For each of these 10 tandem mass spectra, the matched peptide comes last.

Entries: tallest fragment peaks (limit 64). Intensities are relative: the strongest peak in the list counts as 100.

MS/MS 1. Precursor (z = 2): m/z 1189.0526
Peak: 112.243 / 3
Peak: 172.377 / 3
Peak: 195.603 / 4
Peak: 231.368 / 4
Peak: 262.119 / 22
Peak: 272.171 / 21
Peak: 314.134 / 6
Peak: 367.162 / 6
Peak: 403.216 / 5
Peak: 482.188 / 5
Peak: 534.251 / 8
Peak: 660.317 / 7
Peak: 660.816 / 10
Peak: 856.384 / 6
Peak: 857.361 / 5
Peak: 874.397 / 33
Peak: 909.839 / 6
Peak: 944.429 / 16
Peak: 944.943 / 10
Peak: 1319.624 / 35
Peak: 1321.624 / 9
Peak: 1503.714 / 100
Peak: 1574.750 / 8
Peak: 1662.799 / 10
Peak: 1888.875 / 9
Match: FNLDPESAPSPPSTQQFMMPR (fairly confident)
Taxon: Homo sapiens; Order not fixed by the main ion series: F1-N2, L3-S7, P9-S10, P11-F17, P20-R21
Ions assigned: 272.171: y2, 403.216: y3, 534.251: y4, 1319.624: y11, 660.317: y11^2+, 1503.714: y13, 1574.750: y14, 262.119: b2, 874.397: b8, 856.384: b8-H2O, 857.361: b8-NH3, 1321.624: b13-H2O, 314.134: int PES, 660.816: y11^2+ iso1

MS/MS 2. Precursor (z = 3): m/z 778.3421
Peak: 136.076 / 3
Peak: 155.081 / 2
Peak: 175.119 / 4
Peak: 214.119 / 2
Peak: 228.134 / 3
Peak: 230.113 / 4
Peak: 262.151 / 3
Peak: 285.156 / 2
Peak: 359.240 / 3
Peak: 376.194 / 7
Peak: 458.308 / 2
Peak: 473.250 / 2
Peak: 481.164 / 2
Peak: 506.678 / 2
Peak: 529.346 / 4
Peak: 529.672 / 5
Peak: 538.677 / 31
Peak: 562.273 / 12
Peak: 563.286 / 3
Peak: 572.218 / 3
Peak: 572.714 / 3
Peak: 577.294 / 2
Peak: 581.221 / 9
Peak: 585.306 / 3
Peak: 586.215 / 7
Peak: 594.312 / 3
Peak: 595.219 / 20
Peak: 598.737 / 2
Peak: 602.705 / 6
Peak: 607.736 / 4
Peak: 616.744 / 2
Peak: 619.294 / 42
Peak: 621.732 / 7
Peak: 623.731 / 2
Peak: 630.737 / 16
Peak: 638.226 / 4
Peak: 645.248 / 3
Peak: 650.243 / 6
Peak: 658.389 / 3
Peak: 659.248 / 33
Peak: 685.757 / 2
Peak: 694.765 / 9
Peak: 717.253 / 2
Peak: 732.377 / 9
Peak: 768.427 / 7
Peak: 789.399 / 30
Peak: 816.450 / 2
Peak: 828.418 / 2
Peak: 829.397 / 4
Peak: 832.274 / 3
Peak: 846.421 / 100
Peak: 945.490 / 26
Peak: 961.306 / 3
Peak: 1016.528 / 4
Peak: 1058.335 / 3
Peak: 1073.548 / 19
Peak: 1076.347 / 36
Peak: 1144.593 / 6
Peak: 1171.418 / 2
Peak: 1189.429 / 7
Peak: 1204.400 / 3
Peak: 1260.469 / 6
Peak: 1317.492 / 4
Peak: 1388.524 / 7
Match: M[Oxidation]ESHSEDEDLAGAVGGLGWNSR (confident)
Taxon: Homo sapiens; Order not fixed by the main ion series: M1-E6
Ions assigned: 175.119: y1, 262.151: y2, 376.194: y3, 562.273: y4, 619.294: y5, 732.377: y6, 789.399: y7, 846.421: y8, 945.490: y9, 473.250: y9^2+, 1016.528: y10, 1073.548: y11, 1144.593: y12, 717.253: b6, 832.274: b7, 481.164: b8^2+, 1076.347: b9, 538.677: b9^2+, 1189.429: b10, 595.219: b10^2+, 1260.469: b11, 630.737: b11^2+, 1317.492: b12, 659.248: b12^2+, 1388.524: b13, 694.765: b13^2+, 828.418: y8-H2O, 829.397: y8-NH3, 1058.335: b9-H2O, 529.672: b9-H2O^2+, 1171.418: b10-H2O, 586.215: b10-H2O^2+, 621.732: b11-H2O^2+, 650.243: b12-H2O^2+, 685.757: b13-H2O^2+, 214.119: int VGG, 228.134: int GAV, 285.156: int GAVG

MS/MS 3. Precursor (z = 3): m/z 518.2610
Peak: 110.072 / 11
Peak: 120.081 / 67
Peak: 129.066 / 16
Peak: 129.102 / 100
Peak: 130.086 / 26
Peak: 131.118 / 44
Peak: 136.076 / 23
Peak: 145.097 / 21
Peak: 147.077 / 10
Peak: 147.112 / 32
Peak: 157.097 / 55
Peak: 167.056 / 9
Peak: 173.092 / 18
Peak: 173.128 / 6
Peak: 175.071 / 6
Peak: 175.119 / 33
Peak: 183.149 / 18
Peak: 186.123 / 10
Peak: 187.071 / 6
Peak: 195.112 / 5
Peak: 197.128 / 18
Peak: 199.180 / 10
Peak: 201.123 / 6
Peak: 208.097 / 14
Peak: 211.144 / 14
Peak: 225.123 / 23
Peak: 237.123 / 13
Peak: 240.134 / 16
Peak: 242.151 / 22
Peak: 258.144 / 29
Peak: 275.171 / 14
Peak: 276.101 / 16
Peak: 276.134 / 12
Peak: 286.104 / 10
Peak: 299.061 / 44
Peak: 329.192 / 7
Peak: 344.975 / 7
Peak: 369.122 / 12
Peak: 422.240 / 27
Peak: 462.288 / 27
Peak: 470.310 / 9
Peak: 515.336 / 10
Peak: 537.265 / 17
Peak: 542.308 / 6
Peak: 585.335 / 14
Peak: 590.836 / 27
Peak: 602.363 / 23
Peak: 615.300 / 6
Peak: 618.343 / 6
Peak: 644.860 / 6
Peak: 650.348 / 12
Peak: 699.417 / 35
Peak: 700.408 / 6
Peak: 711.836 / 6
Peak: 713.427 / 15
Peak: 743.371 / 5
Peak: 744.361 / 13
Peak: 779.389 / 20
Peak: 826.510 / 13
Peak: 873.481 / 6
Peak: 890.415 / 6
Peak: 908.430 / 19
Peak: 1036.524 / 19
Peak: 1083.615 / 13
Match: [Carbamyl]-LQTMKEELDFQK (confident)
Taxon: Homo sapiens; Order not fixed by the main ion series: Q2-M4
Ions assigned: 147.112: y1, 275.171: y2, 422.240: y3, 537.265: y4, 650.348: y5, 779.389: y6, 908.430: y7, 1036.524: y8, 157.097: b1, 130.086: y1-NH3, 258.144: y2-NH3, 890.415: y7-H2O, 129.102: a1, 120.081: immonium F

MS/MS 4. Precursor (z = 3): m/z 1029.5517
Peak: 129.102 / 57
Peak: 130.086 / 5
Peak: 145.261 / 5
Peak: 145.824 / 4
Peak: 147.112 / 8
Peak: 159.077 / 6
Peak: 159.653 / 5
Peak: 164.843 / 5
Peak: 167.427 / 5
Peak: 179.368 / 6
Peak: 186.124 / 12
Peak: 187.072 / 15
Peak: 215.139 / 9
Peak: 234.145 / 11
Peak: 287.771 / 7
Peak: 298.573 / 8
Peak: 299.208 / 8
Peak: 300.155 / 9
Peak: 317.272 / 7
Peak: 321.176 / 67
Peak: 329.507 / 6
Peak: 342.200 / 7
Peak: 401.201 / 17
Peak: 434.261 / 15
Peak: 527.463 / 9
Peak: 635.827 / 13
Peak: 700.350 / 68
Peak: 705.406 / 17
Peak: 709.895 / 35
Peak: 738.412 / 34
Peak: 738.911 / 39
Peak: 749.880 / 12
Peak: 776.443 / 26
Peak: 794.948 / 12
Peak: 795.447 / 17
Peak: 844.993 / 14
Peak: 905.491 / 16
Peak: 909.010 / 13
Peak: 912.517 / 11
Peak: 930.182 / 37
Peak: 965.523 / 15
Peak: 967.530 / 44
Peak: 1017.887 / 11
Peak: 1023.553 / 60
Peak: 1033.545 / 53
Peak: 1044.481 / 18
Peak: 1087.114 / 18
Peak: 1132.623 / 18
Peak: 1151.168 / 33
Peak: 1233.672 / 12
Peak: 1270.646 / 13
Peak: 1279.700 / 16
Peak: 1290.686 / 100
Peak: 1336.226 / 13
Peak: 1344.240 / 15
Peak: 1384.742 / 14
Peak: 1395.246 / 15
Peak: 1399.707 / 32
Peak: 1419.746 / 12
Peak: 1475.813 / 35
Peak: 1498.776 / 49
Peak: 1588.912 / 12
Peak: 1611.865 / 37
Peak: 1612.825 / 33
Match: GELTQEEKELLEVIGKGTVQEAGTLLSSK (confident)
Taxon: Homo sapiens; Order not fixed by the main ion series: G1-E2, E6-E9, G23-L25
Ions assigned: 147.112: y1, 234.145: y2, 321.176: y3, 434.261: y4, 705.406: y7, 776.443: y8, 905.491: y9, 1033.545: y10, 1132.623: y11, 1233.672: y12, 1290.686: y13, 709.895: y14^2+, 1475.813: y15, 738.412: y15^2+, 1588.912: y16, 794.948: y16^2+, 909.010: y18^2+, 1279.700: y24^2+, 967.530: y27^3+, 187.072: b2, 300.155: b3, 401.201: b4, 1044.481: b9, 1270.646: b11, 635.827: b11^2+, 1399.707: b12, 700.350: b12^2+, 1498.776: b13, 749.880: b13^2+, 1611.865: b14, 129.102: y1-H2O, 130.086: y1-NH3, 159.077: a2, 1023.553: prec-H2O^3+, 186.124: int GK, 215.139: int LT, 299.208: int IGK, 342.200: int LEV, 738.911: y15^2+ iso1, 795.447: y16^2+ iso1

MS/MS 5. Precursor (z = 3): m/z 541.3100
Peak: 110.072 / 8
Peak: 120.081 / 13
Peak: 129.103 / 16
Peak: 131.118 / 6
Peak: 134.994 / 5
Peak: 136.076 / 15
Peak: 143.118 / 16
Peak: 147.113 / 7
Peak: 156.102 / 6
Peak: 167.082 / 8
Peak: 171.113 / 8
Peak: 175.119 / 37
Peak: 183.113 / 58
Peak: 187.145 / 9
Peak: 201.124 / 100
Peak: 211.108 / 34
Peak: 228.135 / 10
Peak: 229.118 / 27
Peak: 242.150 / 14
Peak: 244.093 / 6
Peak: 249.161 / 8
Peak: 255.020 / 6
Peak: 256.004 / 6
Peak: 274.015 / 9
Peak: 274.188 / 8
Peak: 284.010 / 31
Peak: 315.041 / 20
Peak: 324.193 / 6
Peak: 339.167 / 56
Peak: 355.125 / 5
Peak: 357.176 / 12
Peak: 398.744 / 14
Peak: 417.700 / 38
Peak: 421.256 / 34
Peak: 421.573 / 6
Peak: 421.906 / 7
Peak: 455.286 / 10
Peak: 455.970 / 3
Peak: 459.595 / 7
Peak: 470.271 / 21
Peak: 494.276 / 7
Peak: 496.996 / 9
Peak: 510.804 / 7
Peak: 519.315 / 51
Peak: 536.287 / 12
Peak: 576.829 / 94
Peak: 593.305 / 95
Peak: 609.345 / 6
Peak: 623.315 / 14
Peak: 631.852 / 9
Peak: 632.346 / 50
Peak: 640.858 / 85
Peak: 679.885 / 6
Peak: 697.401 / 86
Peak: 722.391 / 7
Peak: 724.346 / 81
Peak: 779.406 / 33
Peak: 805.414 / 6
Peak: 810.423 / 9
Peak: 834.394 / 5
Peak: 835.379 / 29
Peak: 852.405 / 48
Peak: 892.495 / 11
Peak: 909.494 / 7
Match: EVLQN[Deamidated]QLGIRPPTR (fairly confident)
Taxon: Homo sapiens; Order not fixed by the main ion series: E1-V2, Q4-N5, G8-R10, P11-T13
Ions assigned: 175.119: y1, 470.271: y4, 398.744: y7^2+, 455.286: y8^2+, 519.315: y9^2+, 640.858: y11^2+, 697.401: y12^2+, 229.118: b2, 576.829: b10^2+, 609.345: y5-NH3, 510.804: y9-NH3^2+, 631.852: y11-H2O^2+, 632.346: y11-NH3^2+, 211.108: b2-H2O, 324.193: b3-H2O, 201.124: a2, 143.118: int LG-CO, 171.113: int LG, 242.150: int LQ, 244.093: int QN[Deamidated], 357.176: int LQN[Deamidated]

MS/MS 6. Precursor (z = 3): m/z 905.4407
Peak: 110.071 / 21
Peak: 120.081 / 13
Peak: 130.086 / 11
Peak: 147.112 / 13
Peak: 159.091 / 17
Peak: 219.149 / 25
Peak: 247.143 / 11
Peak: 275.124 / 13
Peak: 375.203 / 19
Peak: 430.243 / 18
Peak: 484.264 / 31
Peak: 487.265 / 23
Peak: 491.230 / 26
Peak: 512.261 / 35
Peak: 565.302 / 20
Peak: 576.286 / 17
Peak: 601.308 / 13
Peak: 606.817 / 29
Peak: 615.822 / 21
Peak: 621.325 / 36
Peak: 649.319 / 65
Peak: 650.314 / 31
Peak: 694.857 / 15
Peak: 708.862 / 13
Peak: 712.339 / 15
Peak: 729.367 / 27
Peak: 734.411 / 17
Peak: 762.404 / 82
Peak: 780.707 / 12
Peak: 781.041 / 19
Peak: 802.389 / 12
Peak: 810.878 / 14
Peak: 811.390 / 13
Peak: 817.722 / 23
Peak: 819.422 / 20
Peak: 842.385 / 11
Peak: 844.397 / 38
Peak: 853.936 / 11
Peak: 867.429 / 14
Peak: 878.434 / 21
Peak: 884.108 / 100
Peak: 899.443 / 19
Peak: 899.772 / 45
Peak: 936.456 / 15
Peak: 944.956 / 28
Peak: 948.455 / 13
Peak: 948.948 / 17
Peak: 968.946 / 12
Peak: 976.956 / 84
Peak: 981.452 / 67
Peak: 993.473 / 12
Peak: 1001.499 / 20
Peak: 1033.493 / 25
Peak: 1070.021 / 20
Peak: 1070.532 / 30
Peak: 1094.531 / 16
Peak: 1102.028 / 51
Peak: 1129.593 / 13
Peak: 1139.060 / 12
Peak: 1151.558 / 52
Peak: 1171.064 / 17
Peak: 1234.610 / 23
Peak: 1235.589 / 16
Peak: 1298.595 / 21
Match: FVQHHIGPVNTWM[Oxidation]GLHDQNGPWK (confident)
Taxon: Homo sapiens; Order not fixed by the main ion series: F1-V2, P8-N10, P21-W22
Ions assigned: 147.112: y1, 430.243: y3, 487.265: y4, 601.308: y5, 729.367: y6, 844.397: y7, 981.452: y8, 491.230: y8^2+, 1094.531: y9, 1151.558: y10, 576.286: y10^2+, 1298.595: y11, 948.455: y16^2+, 976.956: y17^2+, 1033.493: y18^2+, 1102.028: y19^2+, 780.707: y20^3+, 247.143: b2, 375.203: b3, 512.261: b4, 649.319: b5, 762.404: b6, 819.422: b7, 1129.593: b10, 565.302: b10^2+, 615.822: b11^2+, 708.862: b12^2+, 867.429: b15^2+, 993.473: b17^2+, 130.086: y1-NH3, 712.339: y6-NH3, 944.956: y17-CH4SO^2+, 1001.499: y18-CH4SO^2+, 606.817: b11-H2O^2+, 219.149: a2, 484.264: a4, 621.325: a5, 734.411: a6, 884.108: prec-CH4SO^3+, 899.443: prec-H2O^3+, 899.772: prec-NH3^3+, 275.124: int HH, 110.071: immonium H, 120.081: immonium F, 159.091: immonium W, 781.041: y20^3+ iso1

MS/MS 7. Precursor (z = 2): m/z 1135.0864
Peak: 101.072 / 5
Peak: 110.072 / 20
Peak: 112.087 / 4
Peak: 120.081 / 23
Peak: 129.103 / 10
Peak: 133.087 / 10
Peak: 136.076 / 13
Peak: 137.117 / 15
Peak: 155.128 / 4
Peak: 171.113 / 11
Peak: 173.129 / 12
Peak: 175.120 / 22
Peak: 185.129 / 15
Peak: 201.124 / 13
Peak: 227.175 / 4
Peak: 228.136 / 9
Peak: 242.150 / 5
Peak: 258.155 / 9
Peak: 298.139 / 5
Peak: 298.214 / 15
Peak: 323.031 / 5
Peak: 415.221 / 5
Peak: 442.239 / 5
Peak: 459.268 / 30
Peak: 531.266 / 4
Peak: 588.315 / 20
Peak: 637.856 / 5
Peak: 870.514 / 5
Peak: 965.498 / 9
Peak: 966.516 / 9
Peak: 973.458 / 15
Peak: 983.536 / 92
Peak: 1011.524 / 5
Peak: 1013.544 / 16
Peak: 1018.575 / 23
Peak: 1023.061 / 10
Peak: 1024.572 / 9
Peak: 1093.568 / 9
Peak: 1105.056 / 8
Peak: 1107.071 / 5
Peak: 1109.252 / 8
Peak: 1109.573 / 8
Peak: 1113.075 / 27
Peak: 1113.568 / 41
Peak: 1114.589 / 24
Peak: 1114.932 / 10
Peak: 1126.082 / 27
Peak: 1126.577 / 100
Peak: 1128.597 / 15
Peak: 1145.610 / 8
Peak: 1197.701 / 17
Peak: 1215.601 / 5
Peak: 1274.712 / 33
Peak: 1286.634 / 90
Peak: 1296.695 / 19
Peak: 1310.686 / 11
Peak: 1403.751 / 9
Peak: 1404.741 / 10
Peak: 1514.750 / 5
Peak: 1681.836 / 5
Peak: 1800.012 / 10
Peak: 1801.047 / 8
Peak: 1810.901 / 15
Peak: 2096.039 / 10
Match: RTPMGIVLDALEQQEEGINR (fairly confident)
Taxon: Homo sapiens; Order not fixed by the main ion series: R1-T2, P3-V7, L8-D9, L11-E12, Q13-E15, G17-N19
Ions assigned: 175.120: y1, 459.268: y4, 588.315: y5, 973.458: y8, 1215.601: y10, 1286.634: y11, 1514.750: y13, 258.155: b2, 983.536: b9, 1296.695: b12, 1681.836: b15, 1810.901: b16, 442.239: y4-NH3, 2096.039: y19-NH3, 966.516: b9-NH3, 1126.082: prec-H2O^2+, 1126.577: prec-NH3^2+, 171.113: int GI, 185.129: int AL, 228.136: int IN, 101.072: immonium Q, 112.087: immonium R-NH3

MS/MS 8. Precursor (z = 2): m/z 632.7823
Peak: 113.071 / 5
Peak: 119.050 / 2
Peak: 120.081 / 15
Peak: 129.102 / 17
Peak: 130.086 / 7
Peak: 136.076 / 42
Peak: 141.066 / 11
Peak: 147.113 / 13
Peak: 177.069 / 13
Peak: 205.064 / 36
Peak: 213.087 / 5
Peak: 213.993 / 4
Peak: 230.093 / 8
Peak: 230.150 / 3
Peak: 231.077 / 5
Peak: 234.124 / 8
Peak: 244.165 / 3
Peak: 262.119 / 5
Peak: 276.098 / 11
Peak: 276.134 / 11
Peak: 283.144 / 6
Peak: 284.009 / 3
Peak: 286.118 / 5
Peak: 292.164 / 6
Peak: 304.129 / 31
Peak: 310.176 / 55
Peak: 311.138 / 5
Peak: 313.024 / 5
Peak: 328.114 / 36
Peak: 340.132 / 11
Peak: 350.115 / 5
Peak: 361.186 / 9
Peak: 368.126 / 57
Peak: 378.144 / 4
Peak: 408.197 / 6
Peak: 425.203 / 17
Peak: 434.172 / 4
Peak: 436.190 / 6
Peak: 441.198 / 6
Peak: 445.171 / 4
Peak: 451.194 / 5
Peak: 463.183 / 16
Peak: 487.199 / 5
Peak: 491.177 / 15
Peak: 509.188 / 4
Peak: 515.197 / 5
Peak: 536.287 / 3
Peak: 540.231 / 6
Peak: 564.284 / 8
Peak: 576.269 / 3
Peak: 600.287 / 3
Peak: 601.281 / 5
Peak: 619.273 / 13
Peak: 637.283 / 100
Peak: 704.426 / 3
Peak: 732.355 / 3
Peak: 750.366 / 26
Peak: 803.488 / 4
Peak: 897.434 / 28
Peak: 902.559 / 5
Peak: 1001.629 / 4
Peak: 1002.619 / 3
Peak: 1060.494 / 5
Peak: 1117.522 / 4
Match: M[Oxidation]GYFLPDDYK (confident)
Taxon: Homo sapiens; Order not fixed by the main ion series: none
Ions assigned: 147.113: y1, 310.176: y2, 425.203: y3, 540.231: y4, 637.283: y5, 750.366: y6, 897.434: y7, 1060.494: y8, 1117.522: y9, 205.064: b2, 368.126: b3, 515.197: b4, 129.102: y1-H2O, 130.086: y1-NH3, 292.164: y2-H2O, 619.273: y5-H2O, 732.355: y6-H2O, 141.066: b2-CH4SO, 304.129: b3-CH4SO, 350.115: b3-H2O, 564.284: b5-CH4SO, 177.069: a2, 340.132: a3, 487.199: a4, 213.087: int PD, 283.144: int YF-CO, 311.138: int YF, 328.114: int PDD, 441.198: int LPDD, 491.177: int PDDY, 120.081: immonium F, 136.076: immonium Y

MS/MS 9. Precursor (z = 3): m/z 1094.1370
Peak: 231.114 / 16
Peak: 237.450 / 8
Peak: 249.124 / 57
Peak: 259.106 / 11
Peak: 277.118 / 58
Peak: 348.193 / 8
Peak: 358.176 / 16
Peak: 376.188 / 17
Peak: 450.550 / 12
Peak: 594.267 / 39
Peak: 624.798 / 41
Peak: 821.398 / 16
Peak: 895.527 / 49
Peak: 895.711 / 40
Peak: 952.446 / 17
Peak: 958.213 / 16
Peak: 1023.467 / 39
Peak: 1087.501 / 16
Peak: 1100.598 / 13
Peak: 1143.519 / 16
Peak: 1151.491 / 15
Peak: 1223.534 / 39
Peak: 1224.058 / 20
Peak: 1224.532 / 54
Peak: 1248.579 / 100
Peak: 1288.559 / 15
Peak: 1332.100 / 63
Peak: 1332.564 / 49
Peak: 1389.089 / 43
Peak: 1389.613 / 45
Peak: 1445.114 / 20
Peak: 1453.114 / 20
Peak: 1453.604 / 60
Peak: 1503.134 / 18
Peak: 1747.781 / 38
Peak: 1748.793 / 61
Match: EFVENSEC[Carbamidomethyl]IQC[Carbamidomethyl]HPEC[Carbamidomethyl]LPQAMNITC[Carbamidomethyl]TGR (fairly confident)
Taxon: Homo sapiens; Order not fixed by the main ion series: E1-F2, E4-E7, I9-H12, P13-L16, P17-Q18, N21-I22, T23-R27
Ions assigned: 594.267: y5, 821.398: y7, 952.446: y8, 1023.467: y9, 1248.579: y11, 624.798: y11^2+, 1747.781: y15, 1143.519: y19^2+, 1223.534: y20^2+, 1453.114: y24^2+, 277.118: b2, 376.188: b3, 259.106: b2-H2O, 358.176: b3-H2O, 249.124: a2, 348.193: a3, 1453.604: y24^2+ iso1, 1748.793: y15 iso1

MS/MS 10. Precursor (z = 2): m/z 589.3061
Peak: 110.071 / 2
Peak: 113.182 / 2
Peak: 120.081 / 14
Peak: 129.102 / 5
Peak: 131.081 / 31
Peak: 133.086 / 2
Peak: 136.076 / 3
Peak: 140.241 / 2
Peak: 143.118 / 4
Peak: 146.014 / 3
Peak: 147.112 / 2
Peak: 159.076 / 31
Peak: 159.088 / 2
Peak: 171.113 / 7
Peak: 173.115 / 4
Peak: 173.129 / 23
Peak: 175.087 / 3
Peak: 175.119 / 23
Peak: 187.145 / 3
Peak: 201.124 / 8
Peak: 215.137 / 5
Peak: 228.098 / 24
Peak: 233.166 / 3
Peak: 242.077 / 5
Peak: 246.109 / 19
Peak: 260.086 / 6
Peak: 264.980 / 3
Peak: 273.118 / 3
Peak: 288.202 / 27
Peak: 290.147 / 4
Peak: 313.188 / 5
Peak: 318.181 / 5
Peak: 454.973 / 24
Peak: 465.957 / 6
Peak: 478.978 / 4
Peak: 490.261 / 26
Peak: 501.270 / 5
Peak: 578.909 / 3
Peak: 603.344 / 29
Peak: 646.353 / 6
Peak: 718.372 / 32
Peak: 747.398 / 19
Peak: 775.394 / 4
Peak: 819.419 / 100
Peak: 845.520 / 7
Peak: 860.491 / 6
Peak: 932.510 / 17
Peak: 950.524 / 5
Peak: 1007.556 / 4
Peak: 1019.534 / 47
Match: SASITN[Deamidated]LSLDR (confident)
Taxon: Homo sapiens; Order not fixed by the main ion series: S1-A2
Ions assigned: 175.119: y1, 290.147: y2, 490.261: y4, 603.344: y5, 718.372: y6, 819.419: y7, 932.510: y8, 1019.534: y9, 159.076: b2, 246.109: b3, 775.394: b8, 273.118: y2-NH3, 501.270: y9-H2O^2+, 228.098: b3-H2O, 131.081: a2, 173.129: int SI-CO, 187.145: int IT-CO, 201.124: int SI, 215.137: int IT

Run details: The sample was prepared from Homo sapiens. Protease: trypsin. The data were collected using HCD fragmentation.